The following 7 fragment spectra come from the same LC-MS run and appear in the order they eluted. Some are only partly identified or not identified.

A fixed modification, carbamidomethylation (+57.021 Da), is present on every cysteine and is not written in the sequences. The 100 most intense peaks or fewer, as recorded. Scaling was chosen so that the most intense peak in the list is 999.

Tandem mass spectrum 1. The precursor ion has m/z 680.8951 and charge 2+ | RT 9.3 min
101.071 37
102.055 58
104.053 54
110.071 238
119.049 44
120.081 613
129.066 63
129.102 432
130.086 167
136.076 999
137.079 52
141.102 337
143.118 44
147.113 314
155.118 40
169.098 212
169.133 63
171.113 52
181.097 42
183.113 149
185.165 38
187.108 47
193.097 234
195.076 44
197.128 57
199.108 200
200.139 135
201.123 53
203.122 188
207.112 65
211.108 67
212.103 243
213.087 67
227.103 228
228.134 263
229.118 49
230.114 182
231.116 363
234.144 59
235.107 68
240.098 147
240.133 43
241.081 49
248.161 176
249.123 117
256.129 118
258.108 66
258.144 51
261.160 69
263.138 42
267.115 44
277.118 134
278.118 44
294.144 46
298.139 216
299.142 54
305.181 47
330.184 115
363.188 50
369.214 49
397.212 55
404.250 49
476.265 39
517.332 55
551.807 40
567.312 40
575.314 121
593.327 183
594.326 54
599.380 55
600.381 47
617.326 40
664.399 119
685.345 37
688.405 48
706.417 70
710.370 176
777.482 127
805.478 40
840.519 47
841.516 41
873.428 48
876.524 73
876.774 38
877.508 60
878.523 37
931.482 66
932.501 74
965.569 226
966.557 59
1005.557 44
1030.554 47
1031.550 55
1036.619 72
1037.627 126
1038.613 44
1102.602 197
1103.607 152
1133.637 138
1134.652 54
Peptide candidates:
1. LNPASTLFIVASK (low)
2. INPASTLFIVASK (low)
The sequence fits with Ile and with Leu.
Explained peaks for the first candidate: 147.113 y1 | 234.144 y2 | 305.181 y3 | 404.250 y4 | 517.332 y5 | 664.399 y6 | 777.482 y7 | 878.523 y8 | 965.569 y9 | 1036.619 y10 | 1133.637 y11 | 228.134 b2 | 129.102 y1-18 | 130.086 y1-17 | 211.108 b2-17 | 1038.613 b10-18 | 200.139 a2 | 240.133 int(VAS-18) | 256.129 int(PAS) | 258.144 int(VAS) | 617.326 int(PASTLF) | 120.081 immonium F

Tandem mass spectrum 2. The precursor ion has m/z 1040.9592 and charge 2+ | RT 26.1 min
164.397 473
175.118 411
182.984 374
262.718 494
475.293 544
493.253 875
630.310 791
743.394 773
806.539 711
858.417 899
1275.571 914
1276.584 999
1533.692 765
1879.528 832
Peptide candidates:
1. GLFCAGEAACWDLHGFNR (fairly high)
Explained peaks: 175.118 y1 | 493.253 y4 | 630.310 y5 | 743.394 y6 | 858.417 y7 | 1275.571 y10 | 1276.584 y10 13C

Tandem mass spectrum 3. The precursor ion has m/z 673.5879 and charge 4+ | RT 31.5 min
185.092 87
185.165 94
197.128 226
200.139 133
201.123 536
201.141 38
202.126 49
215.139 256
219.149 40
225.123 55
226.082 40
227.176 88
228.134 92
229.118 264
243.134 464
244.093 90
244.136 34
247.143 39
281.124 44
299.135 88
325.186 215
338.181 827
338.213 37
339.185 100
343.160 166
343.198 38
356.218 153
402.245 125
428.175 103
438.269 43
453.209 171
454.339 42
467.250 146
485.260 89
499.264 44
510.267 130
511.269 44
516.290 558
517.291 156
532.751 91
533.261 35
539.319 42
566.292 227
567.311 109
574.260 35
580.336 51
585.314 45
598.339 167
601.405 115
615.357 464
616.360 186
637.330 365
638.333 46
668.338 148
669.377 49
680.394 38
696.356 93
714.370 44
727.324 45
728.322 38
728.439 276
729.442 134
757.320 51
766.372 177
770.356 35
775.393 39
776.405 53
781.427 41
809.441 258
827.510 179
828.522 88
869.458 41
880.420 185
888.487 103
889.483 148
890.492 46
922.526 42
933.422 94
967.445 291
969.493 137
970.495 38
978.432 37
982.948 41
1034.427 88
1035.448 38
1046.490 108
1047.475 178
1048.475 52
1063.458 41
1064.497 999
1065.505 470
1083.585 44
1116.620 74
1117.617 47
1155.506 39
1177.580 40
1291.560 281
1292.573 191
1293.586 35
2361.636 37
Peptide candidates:
1. DLADEYRGSFHPSNFQVLVNGGIR (fairly high)
Explained peaks: 402.245 y4 | 516.290 y5 | 615.357 y6 | 728.439 y7 | 827.510 y8 | 229.118 b2 | 1291.560 b11 | 499.264 y5-17 | 201.123 a2 | 228.134 int(GGI) | 281.124 int(PSN-18) | 299.135 int(PSN) | 574.260 int(PSNFQ) | 202.126 a2 13C | 517.291 y5 13C | 616.360 y6 13C | 729.442 y7 13C | 1292.573 b11 13C | 1293.586 b11 13C2

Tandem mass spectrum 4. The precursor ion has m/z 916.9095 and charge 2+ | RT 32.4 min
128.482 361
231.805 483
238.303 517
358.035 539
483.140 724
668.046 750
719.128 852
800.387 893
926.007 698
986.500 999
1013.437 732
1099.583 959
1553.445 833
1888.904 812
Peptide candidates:
1. ESQDNCLSVLDFYSR (low)
Explained peaks: 800.387 y6 | 986.500 y8 | 1099.583 y9

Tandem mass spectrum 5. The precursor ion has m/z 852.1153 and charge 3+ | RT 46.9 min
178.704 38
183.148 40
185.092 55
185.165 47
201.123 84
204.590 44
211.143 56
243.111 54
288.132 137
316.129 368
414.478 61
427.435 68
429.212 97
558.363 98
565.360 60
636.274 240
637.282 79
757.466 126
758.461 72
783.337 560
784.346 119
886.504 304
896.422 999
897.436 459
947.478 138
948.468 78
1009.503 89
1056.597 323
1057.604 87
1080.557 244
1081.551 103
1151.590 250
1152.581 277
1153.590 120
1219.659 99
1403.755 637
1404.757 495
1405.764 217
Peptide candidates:
1. HSEPNAFLIAAPSYGIEAQNALLK (fairly high)
Explained peaks: 558.363 y5 | 757.466 y7 | 886.504 y8 | 1056.597 y10 | 1219.659 y11 | 1403.755 y13 | 636.274 b6 | 783.337 b7 | 896.422 b8 | 1009.503 b9 | 1080.557 b10 | 1151.590 b11 | 185.092 int(PS) | 243.111 int(QN) | 637.282 b6 13C | 784.346 b7 13C | 1057.604 y10 13C | 1081.551 b10 13C | 1404.757 y13 13C | 1405.764 y13 13C2

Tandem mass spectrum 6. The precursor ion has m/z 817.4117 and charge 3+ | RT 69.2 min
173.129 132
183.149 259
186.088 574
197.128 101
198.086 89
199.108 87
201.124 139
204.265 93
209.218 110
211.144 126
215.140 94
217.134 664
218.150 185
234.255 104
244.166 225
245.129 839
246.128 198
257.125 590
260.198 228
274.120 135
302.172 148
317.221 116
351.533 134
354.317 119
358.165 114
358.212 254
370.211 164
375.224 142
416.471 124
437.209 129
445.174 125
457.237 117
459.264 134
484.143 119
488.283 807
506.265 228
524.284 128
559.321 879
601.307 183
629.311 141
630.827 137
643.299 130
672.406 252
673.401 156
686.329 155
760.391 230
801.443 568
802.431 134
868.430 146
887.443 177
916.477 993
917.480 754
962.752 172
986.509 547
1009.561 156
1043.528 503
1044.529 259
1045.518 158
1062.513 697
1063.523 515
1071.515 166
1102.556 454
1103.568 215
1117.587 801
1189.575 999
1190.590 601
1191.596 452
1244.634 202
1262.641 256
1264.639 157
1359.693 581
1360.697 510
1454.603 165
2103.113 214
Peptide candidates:
1. NAALSLTM[Oxidation]SPSVSLDAQELMDIK (fairly high)
Explained peaks: 260.198 y2 | 375.224 y3 | 506.265 y4 | 1062.513 y9 | 1262.641 y11 | 186.088 b2 | 257.125 b3 | 370.211 b4 | 457.237 b5 | 1244.634 y11-18 | 1071.515 b11-18 | 1063.523 y9 13C

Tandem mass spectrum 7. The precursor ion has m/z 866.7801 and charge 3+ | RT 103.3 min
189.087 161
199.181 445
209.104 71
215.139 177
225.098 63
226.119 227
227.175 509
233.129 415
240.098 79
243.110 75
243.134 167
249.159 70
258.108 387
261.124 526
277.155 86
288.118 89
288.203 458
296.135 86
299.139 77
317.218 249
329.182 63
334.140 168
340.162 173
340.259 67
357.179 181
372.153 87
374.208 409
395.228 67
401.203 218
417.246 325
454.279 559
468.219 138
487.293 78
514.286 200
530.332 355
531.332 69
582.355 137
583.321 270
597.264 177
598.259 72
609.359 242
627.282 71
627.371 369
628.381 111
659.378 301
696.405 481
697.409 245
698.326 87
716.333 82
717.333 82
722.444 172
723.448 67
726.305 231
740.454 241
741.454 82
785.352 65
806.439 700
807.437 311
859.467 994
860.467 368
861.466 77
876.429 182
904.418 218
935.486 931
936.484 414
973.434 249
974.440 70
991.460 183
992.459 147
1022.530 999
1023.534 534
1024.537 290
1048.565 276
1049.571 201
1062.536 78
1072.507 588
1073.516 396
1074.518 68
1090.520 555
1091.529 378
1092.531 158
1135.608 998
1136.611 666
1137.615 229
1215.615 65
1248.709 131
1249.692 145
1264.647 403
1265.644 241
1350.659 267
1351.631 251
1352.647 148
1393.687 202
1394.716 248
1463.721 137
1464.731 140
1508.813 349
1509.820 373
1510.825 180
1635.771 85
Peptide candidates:
1. TSSVAYSHASVPYLLYYLEHGLK (high)
Explained peaks: 317.218 y3 | 454.279 y4 | 583.321 y5 | 696.405 y6 | 859.467 y7 | 1022.530 y8 | 1135.608 y9 | 1248.709 y10 | 1508.813 y12 | 189.087 b2 | 904.418 b9 | 991.460 b10 | 1090.520 b11 | 1463.721 b14 | 1394.716 y11-17 | 258.108 b3-18 | 357.179 b4-18 | 973.434 b10-18 | 1072.507 b11-18 | 296.135 int(SHA) | 374.208 int(PYL) | 487.293 int(PYLL) | 697.409 y6 13C | 860.467 y7 13C | 861.466 y7 13C2 | 974.440 b10-18 13C | 992.459 b10 13C | 1023.534 y8 13C | 1024.537 y8 13C2 | 1073.516 b11-18 13C | 1074.518 b11-18 13C2 | 1091.529 b11 13C | 1092.531 b11 13C2 | 1136.611 y9 13C | 1137.615 y9 13C2 | 1464.731 b14 13C | 1509.820 y12 13C | 1510.825 y12 13C2

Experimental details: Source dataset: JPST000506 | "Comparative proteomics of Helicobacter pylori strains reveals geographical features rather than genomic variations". Recorded for this sample: organism: Helicobacter pylori. Proteolysis was carried out with trypsin.